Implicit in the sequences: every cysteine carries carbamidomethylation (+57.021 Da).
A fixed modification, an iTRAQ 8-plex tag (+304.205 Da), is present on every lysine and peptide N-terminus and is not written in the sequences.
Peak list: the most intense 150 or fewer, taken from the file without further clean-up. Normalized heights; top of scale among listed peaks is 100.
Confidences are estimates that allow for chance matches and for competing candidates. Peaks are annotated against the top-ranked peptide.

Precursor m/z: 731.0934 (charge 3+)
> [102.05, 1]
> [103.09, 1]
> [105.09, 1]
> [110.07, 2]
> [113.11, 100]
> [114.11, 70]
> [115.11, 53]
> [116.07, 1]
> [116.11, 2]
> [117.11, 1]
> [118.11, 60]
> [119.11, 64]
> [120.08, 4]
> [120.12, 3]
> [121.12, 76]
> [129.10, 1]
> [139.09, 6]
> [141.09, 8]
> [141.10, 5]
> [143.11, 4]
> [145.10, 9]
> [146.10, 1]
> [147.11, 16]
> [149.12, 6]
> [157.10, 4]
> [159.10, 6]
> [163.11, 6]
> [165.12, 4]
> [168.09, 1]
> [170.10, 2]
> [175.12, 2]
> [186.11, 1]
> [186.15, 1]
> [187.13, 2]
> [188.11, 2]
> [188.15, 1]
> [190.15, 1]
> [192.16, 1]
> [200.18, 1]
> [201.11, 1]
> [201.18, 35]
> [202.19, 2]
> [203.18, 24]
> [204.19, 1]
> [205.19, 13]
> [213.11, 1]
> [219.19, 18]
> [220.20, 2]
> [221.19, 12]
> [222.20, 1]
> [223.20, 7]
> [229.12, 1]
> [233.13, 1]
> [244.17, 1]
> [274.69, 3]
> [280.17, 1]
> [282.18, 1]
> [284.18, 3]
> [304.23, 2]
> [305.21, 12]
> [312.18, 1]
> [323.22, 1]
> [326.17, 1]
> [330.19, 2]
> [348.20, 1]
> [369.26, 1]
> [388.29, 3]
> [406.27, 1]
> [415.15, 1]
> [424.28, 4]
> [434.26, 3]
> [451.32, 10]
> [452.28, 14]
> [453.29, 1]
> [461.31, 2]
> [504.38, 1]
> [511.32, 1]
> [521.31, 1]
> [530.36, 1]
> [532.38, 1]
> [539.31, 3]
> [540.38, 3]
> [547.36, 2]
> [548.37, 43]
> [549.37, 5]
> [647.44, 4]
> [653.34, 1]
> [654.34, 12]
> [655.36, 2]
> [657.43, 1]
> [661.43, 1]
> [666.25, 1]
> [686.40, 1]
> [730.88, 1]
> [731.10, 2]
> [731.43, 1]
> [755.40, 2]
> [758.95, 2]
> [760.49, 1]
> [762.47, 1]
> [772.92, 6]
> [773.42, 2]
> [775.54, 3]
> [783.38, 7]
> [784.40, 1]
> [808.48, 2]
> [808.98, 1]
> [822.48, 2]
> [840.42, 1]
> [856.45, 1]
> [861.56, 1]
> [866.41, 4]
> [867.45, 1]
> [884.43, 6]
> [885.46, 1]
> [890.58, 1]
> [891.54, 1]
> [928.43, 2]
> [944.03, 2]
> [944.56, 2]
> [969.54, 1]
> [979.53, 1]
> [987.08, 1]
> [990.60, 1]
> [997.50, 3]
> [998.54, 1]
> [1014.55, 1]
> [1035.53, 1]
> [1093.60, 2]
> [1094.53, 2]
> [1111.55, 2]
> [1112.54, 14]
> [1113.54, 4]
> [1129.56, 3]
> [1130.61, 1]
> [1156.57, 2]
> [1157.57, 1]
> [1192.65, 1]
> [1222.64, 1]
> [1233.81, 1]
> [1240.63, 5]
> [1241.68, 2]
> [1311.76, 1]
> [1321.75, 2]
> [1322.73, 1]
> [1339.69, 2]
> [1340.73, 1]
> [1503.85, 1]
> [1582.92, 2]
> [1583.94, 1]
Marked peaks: y1 +K (451.32), y2 +P (548.37), y2(2+) (274.69), y3 +V (647.44), y4(2+) +K (540.38), b1 +F (452.28), b2 +S (539.31), b3 +D (654.34), b4 +E (783.38), b5 +T (884.43), b6 +L (997.50), b7 +D (1112.54), b8(2+) +K (772.92), b2-H2O (521.31), b5-H2O (866.41), b7-H2O (1094.53), a1 (424.28), a2 (511.32), prec(3+) (731.10), imm E (102.05), tag ion (305.21), tag reporter (113.11), tag reporter (114.11), tag reporter (115.11), tag reporter (116.11), tag reporter (117.11), tag reporter (118.11), tag reporter (119.11), tag reporter (120.12), tag reporter (121.12), y2 iso1 (549.37), prec(3+) iso1 (731.43), b8(2+) iso1 (773.42), b7 iso1 (1113.54)
Likeliest peptide: FSDETLDKVPK (confidence 99%)
Formula: C78[13C]21H163N22[15N]3O29; Backbone bonds with an ion: 10 of 10; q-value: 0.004

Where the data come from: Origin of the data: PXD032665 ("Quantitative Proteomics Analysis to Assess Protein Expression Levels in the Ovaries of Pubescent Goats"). Organism of origin: Capra hircus. Sample details: strain: Anhui white goat; material: ovary; itraq mix: prepubertal and pubertal ovaries. The sample was digested using trypsin. Note that the instrument was Q Exactive HF.